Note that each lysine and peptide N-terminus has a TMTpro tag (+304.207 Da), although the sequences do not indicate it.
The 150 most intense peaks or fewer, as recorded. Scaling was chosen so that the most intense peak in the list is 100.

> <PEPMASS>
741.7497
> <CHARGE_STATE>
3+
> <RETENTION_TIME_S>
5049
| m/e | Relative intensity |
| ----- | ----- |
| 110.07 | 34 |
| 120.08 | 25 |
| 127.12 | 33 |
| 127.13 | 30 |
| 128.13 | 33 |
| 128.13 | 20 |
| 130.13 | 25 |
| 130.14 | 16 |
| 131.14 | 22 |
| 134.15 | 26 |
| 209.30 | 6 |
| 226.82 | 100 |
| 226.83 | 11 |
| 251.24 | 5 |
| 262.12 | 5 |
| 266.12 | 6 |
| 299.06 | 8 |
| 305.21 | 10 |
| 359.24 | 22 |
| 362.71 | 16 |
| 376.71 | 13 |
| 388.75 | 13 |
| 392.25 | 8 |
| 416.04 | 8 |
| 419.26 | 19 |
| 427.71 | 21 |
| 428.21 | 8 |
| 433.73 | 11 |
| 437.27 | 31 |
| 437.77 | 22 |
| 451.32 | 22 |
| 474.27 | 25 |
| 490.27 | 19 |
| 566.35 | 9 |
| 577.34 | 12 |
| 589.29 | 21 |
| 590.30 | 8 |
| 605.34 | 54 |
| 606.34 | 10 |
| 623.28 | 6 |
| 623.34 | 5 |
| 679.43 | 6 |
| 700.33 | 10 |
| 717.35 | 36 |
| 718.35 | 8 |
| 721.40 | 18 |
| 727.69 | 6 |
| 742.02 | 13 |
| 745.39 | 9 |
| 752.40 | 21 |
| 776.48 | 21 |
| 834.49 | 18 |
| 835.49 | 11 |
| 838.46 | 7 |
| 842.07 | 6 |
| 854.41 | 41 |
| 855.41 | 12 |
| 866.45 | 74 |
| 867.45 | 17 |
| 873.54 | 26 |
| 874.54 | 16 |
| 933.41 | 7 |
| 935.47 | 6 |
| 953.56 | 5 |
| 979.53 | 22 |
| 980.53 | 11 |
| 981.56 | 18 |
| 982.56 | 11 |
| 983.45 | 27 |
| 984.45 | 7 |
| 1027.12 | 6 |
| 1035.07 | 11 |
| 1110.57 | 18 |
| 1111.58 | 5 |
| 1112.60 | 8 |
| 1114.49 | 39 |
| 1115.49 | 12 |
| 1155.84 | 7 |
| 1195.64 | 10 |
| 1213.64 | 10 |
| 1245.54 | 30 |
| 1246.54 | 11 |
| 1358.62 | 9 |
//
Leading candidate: SLSELFMTHPPLDK (0.99)
Mass error: +0.3 ppm
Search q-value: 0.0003
Order not fixed by the main ion series: L2-E4
Matched peaks:
y1 +K: 451.32
y2 +D: 566.35
y3 +L: 679.43
y4 +P: 776.48
y4^2+: 388.75
y5 +P: 873.54
y5^2+: 437.27
b1 +S: 392.25
b4 +LSE: 721.40
b5 +L: 834.49
b6 +F: 981.56
b7 +M: 1112.60
b8 +T: 1213.64
b8-H2O: 1195.64
a6: 953.56
immonium H: 110.07
immonium F: 120.08
intact tag: 305.21
tag reporter: 127.12
tag reporter: 127.13
tag reporter: 128.13
tag reporter: 128.13
tag reporter: 130.13
tag reporter: 130.14
tag reporter: 131.14
tag reporter: 134.15
y5^2+ isotope: 437.77
b5 isotope: 835.49
y5 isotope: 874.54
b6 isotope: 982.56

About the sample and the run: Proteolytic enzyme: trypsin. MS used: Orbitrap Fusion Lumos.